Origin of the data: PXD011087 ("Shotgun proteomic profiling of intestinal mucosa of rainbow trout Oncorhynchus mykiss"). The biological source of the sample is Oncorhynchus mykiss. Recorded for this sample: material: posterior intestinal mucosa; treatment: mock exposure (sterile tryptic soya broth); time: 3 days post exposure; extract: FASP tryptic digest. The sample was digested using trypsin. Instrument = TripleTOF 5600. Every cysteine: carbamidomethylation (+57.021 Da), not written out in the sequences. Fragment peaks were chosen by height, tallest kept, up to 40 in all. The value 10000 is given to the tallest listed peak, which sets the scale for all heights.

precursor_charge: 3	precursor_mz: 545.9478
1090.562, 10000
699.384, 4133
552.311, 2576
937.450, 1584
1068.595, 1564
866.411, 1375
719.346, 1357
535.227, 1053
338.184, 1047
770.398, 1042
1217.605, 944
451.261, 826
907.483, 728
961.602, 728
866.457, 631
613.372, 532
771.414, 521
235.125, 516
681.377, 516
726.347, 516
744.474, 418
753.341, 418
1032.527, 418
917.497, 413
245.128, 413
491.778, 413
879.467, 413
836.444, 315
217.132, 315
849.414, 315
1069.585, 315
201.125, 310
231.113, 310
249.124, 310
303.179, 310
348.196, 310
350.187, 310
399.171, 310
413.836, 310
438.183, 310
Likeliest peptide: LAPHNADFAFTLYR
Estimated confidence: 99%
Residues the ladder does not order: L1-A2, P3-H4, N5-A6, Y13-R14
Annotated peaks: FT-H2O internal at 231.113, FT internal at 249.124, y2 at 338.184, y3 at 451.261, PHNAD internal at 535.227, y4 at 552.311, y5-H2O at 681.377, y5 at 699.384, b7 at 719.346, y12++ at 726.347, b8 at 866.411, y7 at 917.497, b9 at 937.450, y8 at 1032.527, y10 at 1217.605